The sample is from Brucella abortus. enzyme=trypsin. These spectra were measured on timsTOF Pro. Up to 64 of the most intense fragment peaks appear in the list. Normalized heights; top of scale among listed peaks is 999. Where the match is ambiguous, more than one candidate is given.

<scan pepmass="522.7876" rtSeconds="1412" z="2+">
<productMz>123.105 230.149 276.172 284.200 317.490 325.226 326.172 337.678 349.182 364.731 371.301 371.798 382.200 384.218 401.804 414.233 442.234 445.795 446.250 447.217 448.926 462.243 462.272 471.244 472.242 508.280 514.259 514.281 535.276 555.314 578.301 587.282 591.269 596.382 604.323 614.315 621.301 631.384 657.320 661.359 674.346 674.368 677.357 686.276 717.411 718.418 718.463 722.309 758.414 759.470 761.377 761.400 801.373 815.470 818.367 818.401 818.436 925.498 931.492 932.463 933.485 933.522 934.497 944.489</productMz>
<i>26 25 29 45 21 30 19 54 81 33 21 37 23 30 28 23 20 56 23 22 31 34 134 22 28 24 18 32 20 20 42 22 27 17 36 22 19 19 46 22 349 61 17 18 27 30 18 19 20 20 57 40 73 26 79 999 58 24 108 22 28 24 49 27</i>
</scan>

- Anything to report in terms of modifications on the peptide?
  Modifications to report: none.

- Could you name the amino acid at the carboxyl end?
  R (arginine).

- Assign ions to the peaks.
  284.200 is b3 | 326.172 is int(PDL) | 337.678 is y6^2 | 349.182 is y3 | 462.272 is y4 | 514.281 is parent-NH3^2 | 657.320 is y6-NH3 | 674.346 is y6 | 761.377 is y7 | 801.373 is y8-NH3 | 818.401 is y8 | 931.492 is y9

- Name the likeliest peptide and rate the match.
  LIGSPDLSSR (0.99)

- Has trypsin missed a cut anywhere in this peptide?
  Count: 0.

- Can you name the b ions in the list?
  b3.

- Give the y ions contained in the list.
  y3, y4, y6, y7, y8 and y9.